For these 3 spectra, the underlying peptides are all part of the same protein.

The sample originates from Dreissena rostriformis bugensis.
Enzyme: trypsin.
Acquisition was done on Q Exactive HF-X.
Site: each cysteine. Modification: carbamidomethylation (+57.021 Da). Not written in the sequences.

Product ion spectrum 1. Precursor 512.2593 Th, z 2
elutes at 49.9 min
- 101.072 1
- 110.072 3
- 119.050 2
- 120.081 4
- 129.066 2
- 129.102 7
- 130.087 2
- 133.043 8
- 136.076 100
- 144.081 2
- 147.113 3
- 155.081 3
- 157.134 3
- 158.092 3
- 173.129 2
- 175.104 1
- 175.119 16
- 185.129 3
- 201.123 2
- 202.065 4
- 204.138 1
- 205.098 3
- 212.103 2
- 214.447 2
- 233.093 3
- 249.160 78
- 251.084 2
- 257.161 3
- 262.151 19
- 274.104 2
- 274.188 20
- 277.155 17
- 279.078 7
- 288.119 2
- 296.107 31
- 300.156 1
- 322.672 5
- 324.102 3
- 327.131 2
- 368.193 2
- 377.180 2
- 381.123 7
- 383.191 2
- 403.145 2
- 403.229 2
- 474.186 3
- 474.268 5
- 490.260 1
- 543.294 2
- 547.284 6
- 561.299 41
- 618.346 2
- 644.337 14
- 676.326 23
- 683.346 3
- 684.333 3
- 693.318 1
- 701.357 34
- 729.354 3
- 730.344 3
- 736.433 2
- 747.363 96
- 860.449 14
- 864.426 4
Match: YLADSAEVR
Match confidence: secure
Peak labels: Y immonium 136.076; internal-LA-CO 157.134; y1-NH3+ 158.092; y1+ 175.119; internal-LA 185.129; a2+ 249.160; y2-NH3+ 257.161; internal-ADS 274.104; y2+ 274.188; b2+ 277.155; internal-SAE 288.119; internal-LAD 300.156; internal-DSAE 403.145; y3+ 403.229; y4+ 474.268; y5-H2O+ 543.294; y5+ 561.299; y6+ 676.326; y7-H2O+ 729.354; y7+ 747.363; y8+ 860.449
Looks chimeric with: CYGPGLDSR [z=2] - y2+ 262.151; b2+ 324.102; y3+ 377.180; b3+ 381.123; y4+ 490.260; y5+ 547.284; y6+ 644.337; y7+ 701.357; y8+ 864.426

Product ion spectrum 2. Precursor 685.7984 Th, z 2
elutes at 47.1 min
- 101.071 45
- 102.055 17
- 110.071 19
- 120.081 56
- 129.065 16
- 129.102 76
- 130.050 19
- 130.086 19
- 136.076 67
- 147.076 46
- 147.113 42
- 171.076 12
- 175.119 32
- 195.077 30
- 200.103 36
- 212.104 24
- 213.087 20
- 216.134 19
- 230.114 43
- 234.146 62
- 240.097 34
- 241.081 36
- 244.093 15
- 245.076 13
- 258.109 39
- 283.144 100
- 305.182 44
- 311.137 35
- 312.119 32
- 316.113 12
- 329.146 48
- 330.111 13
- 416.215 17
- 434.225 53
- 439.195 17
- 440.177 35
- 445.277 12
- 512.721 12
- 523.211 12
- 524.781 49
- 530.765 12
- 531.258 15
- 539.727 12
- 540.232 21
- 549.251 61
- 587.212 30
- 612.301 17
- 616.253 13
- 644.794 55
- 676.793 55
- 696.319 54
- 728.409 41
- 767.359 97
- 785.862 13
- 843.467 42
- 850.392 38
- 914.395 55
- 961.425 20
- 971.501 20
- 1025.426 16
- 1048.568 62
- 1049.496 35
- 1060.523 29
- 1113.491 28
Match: QEAQM(ox)AFDEASK
Match confidence: secure
Peak labels: a1+ 101.071; E immonium 102.055; F immonium 120.081; y1-H2O+ 129.102; y1-NH3+ 130.086; y1+ 147.113; internal-AQ 200.103; y2-H2O+ 216.134; a2+ 230.114; y2+ 234.146; b2-H2O+ 240.097; b2-NH3+ 241.081; internal-DE 245.076; b2+ 258.109; y3+ 305.182; b3-H2O+ 311.137; b3-NH3+ 312.119; internal-DEA 316.113; b3+ 329.146; y4-H2O+ 416.215; y4+ 434.225; b4-H2O+ 439.195; b4-NH3+ 440.177; y9-H2O++ 512.721; y5+ 549.251; b5-NH3+ 587.212; precursor-H2O++ 676.793; y6+ 696.319; y7+ 767.359; y8-CH4SO+ 850.392; y8+ 914.395; y9-NH3+ 1025.426; y10-CH4SO+ 1049.496; y10+ 1113.491

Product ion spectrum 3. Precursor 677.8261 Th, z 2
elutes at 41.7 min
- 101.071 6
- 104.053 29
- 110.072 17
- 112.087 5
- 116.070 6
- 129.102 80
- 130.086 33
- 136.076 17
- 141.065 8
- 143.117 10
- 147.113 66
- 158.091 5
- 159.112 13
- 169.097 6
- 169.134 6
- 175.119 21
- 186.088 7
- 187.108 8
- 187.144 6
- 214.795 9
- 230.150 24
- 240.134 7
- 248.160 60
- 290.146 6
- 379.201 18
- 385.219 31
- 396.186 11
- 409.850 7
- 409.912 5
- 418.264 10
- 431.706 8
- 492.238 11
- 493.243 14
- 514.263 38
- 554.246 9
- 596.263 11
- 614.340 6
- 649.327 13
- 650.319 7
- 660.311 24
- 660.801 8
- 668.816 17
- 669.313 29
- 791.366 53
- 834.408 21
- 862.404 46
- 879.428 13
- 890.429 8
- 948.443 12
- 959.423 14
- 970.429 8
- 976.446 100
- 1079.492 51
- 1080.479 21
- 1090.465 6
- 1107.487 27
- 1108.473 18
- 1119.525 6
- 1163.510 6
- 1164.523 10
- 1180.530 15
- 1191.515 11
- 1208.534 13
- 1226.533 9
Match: RIDEYNANMTK
Match confidence: secure
Peak labels: M immonium 104.053; R-NH3 immonium 112.087; y1-H2O+ 129.102; y1-NH3+ 130.086; Y immonium 136.076; y1+ 147.113; internal-NA-CO 158.091; internal-NA 186.088; y2-H2O+ 230.150; y2+ 248.160; y3+ 379.201; b3+ 385.219; b6++ 396.186; b7++ 431.706; y4+ 493.243; b4+ 514.263; b9++ 554.246; b10-NH3++ 596.263; precursor-H2O++ 668.816; precursor-NH3++ 669.313; b6+ 791.366; a7+ 834.408; b7+ 862.404; b8-NH3+ 959.423; y8+ 970.429; b8+ 976.446; a9+ 1079.492; b9-NH3+ 1090.465; b9+ 1107.487; y10-H2O+ 1180.530; b10-NH3+ 1191.515; b10+ 1208.534

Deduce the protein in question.
Laminin subunit beta-1 (DPMN_004230, A0A9D4RVI1, Dreissena polymorpha).